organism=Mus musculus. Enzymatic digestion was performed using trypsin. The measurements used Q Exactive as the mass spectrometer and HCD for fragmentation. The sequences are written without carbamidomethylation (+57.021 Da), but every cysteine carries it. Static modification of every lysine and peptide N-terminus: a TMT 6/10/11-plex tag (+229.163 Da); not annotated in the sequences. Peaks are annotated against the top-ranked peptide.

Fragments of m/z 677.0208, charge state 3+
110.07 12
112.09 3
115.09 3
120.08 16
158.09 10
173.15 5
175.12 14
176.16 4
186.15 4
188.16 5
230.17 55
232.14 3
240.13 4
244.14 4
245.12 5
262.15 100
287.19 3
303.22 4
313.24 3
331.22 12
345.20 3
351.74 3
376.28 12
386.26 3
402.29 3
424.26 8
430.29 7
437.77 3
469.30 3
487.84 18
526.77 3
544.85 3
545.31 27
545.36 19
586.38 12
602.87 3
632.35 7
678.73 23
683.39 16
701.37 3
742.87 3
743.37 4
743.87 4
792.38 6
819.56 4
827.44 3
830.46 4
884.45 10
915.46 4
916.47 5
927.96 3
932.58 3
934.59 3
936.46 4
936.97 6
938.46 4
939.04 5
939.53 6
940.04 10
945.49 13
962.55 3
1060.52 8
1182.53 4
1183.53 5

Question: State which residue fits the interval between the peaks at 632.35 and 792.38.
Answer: The residue mass of cysteine (C) with carbamidomethylation is 160.03, which matches the gap of 160.03.

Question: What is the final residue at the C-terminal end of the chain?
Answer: Arginine, symbol R.

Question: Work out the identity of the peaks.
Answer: Imm-R-NH3 = 112.09 | Imm-F = 120.08 | y1-NH3 = 158.09 | y1 = 175.12 | intact tag = 230.17 | y2-H2O = 244.14 | y2-NH3 = 245.12 | y2 = 262.15 | a1 = 303.22 | b1 = 331.22 | a2 = 402.29 | y5++ = 424.26 | b2 = 430.29 | b3 = 545.31 | int DLK = 586.38 | b4 = 632.35 | y10++ = 742.87 | y10++ M+1 = 743.37 | y10++ M+2 = 743.87 | b5 = 792.38 | b11++ = 884.45 | y6 = 962.55 | b8 = 1182.53 | b8 M+1 = 1183.53

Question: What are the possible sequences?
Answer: TVDSCFQDLKDSR - 99%

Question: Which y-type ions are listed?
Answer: y1, y2, y5, y6 and y10.